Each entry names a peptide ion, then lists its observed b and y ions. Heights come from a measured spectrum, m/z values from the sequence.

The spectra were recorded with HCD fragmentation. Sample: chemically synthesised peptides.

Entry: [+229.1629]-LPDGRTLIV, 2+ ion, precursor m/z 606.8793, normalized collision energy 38
118.086		2 "y1"
231.170		16 "y2"
343.254		84 "b1"
344.254		15 "y3"
384.732		14 "b5++"
435.256		8 "b6++"
435.756		4 "y8++"
491.798		16 "b7++"
548.340		14 "b8++"
555.334		61 "b3"
612.355		6 "b4"
658.425		100 "y6"
773.452		4 "y7"
870.504		74 "y8"

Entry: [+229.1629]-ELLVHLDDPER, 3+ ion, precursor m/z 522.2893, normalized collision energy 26
175.119		16 "y1"
359.213		4 "b1"
372.680		1 "y6++"
401.214		100 "y3"
411.258		77 "b5++"
441.209		40 "y7++"
467.800		17 "b6++"
472.297		9 "b2"
490.743		2 "y8++"
525.313		17 "b7++"
582.827		99 "b8++"
585.381		33 "b3"
603.828		2 "y10++"
631.268		39 "y5"
684.449		80 "b4"
695.874		12 "b10++"
744.352		49 "y6"
821.508		5 "b5"
881.411		12 "y7"

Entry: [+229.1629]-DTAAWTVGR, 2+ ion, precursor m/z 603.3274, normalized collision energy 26
175.119		60 "y1"
331.209		8 "y3"
345.197		92 "b1"
432.257		10 "y4"
446.245		28 "b2"
517.282		32 "b3"
588.319		51 "b4"
760.410		42 "y7"
774.398		42 "b5"
861.458		100 "y8"
875.446		63 "b6"
974.514		36 "b7"
1031.536		60 "b8"

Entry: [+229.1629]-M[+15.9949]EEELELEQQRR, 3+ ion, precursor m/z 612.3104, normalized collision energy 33
166.114		3 "y2++"
175.119		47 "y1"
230.143		3 "y3++"
294.172		63 "y4++"
331.220		3 "y2"
358.694		5 "y5++"
377.206		5 "b1"
415.236		100 "y6++"
459.279		3 "y3"
479.757		6 "y7++"
506.248		8 "b2"
536.299		64 "y8++"
587.337		6 "y4"
600.820		26 "y9++"
635.291		9 "b3"
665.341		15 "y10++"
716.380		3 "y5"
729.863		14 "y11++"
764.333		22 "b4"
829.464		3 "y6"
830.906		10 "b11++"
877.417		10 "b5"
1006.460		14 "b6"
1248.587		3 "b8"

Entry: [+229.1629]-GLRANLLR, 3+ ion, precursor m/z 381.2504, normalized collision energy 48
175.119		100 "y1"
278.692		12 "b3++"
287.192		58 "b1"
288.203		25 "y2"
314.211		3 "b4++"
371.232		17 "b5++"
371.738		6 "y6++"
400.276		23 "b2"
401.287		12 "y3"
428.280		2 "y7++"
515.330		7 "y4"
586.367		14 "y5"
627.414		1 "b4"
741.457		2 "b5"

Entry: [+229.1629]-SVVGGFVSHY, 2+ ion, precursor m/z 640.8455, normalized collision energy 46
182.081		1 "y1"
317.202		42 "b1"
319.140		18 "y2"
406.172		3 "y3"
416.271		55 "b2"
515.339		30 "b3"
572.361		38 "b4"
629.382		100 "b5"
776.450		40 "b6"
875.519		6 "b7"

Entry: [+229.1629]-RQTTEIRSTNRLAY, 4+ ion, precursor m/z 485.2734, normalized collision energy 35
182.081		39 "y1"
193.639		13 "b1++"
253.118		11 "y2"
257.669		5 "b2++"
308.192		2 "b3++"
358.716		6 "b4++"
372.223		17 "b7+++"
386.271		8 "b1"
401.233		14 "b8+++"
423.238		89 "b5++"
434.916		6 "b9+++"
472.930		9 "b10+++"
479.780		12 "b6++"
490.767		3 "y8++"
522.303		6 "y4"
524.964		3 "b11+++"
547.309		100 "y9++"
562.658		2 "b12+++"
611.831		21 "y10++"
636.346		7 "y5"
662.354		21 "y11++"
708.891		4 "b10++"
712.878		11 "y12++"
737.394		6 "y6"
776.908		5 "y13++"
824.426		12 "y7"
845.468		1 "b5"

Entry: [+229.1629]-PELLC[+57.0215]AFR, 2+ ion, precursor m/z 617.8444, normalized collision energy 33
175.119		100 "y1"
322.187		8 "y2"
393.224		11 "y3"
456.266		58 "b2"
553.255		12 "y4"
569.350		42 "b3"
666.339		14 "y5"
682.434		52 "b4"
779.423		36 "y6"
842.464		35 "b5"
908.466		12 "y7"
913.501		47 "b6"
1060.570		30 "b7"

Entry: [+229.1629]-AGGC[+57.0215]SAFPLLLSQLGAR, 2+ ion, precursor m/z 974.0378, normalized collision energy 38
175.119		53 "y1"
246.156		5 "y2"
301.207		61 "b1"
303.178		18 "y3"
358.229		29 "b2"
415.250		23 "b3"
416.262		18 "y4"
534.332		2 "y10++"
544.320		9 "y5"
575.281		26 "b4"
631.352		24 "y6"
662.313		37 "b5"
733.350		84 "b6"
744.436		19 "y7"
857.520		12 "y8"
880.418		100 "b7"
970.604		6 "y9"
977.471		3 "b8"
1067.657		61 "y10"
1090.555		23 "b9"
1203.639		16 "b10"
1214.726		17 "y11"
1285.763		11 "y12"
1316.723		7 "b11"
1372.795		11 "y13"
1403.755		2 "b12"
1531.814		1 "b13"
1532.825		5 "y14"
1589.847		4 "y15"
1646.868		10 "y16"
1772.957		2 "b16"

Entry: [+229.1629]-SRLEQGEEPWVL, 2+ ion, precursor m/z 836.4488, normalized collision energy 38
132.102		1 "y1"
231.170		5 "y2"
317.202		1 "b1"
450.759		2 "b6++"
473.303		3 "b2"
514.302		3 "y4"
515.280		26 "b7++"
579.801		49 "b8++"
628.328		100 "b9++"
715.430		4 "b4"
721.367		23 "b10++"
770.901		7 "b11++"
843.489		2 "b5"
900.510		2 "b6"
1029.553		10 "b7"
1158.595		17 "b8"
1441.727		3 "b10"

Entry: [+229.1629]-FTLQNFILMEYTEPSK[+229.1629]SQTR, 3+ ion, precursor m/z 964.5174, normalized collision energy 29
175.119		29 "y1"
377.239		32 "b1"
478.286		31 "b2"
516.804		93 "y7++"
581.325		18 "y8++"
591.370		39 "b3"
631.849		15 "y9++"
713.380		43 "y10++"
719.429		43 "b4"
777.902		14 "y11++"
833.472		68 "b5"
843.422		15 "y12++"
899.964		23 "y13++"
980.540		91 "b6"
1032.600		100 "y7"
1087.062		19 "y16++"
1093.624		76 "b7"
1161.642		40 "y8"
1206.708		57 "b8"
1258.157		33 "y19++"
1262.690		50 "y9"
1337.749		16 "b9"
1359.217		32 "b19++"
1425.754		39 "y10"
1466.792		27 "b10"
1554.796		51 "y11"
1685.837		22 "y12"
1798.921		27 "y13"

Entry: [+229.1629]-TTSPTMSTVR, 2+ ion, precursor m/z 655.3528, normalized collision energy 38
175.119		100 "y1"
274.187		11 "y2"
331.218		49 "b1"
432.266		27 "b2"
519.298		39 "b3"
717.398		57 "b5"
791.408		28 "y7"
848.439		33 "b6"
878.440		30 "y8"
935.471		38 "b7"
979.488		45 "y9"
1036.518		25 "b8"
1135.587		15 "b9"

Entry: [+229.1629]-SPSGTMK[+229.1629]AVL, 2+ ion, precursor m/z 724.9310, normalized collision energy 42
231.170		14 "y2"
317.202		100 "b1"
501.287		8 "b3"
558.308		9 "b4"
566.833		1 "y9++"
574.331		39 "b7++"
609.849		27 "b8++"
659.356		24 "b5"
659.465		11 "y4"
790.506		7 "y5"
891.553		3 "y6"
948.575		6 "y7"
1035.607		9 "y8"
1132.660		24 "y9"